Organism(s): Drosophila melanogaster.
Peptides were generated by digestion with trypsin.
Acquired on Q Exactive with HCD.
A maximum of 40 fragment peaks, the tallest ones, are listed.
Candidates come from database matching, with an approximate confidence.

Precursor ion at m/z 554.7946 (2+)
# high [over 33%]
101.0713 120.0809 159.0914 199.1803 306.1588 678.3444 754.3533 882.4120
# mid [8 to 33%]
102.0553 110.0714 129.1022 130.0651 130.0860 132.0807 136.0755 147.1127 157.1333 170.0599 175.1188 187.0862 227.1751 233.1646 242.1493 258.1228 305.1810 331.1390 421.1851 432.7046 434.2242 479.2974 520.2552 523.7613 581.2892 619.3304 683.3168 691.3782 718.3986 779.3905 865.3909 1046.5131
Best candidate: LIQAYVDMR (0.99)
PTMs: none
Cleavages seen: 7 of 8
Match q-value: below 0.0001
Source protein: DNA replication licensing factor MCM4 (dpa, Q26454)
Protein positions: 712-720
Protein's organism: Drosophila melanogaster
Precursor neutral mass: 1107.575 Da
Stretches of unproven order: none
Ions assigned:
- 175.12: y1
- 306.16: y2
- 421.19: y3
- 520.26: y4
- 683.32: y5
- 754.35: y6
- 882.41: y7
- 227.18: b2
- 865.39: y7-NH3
- 432.70: y7-H2O++
- 199.18: a2
- 242.15: int. IQ
- 101.07: Q immonium
- 136.08: Y immonium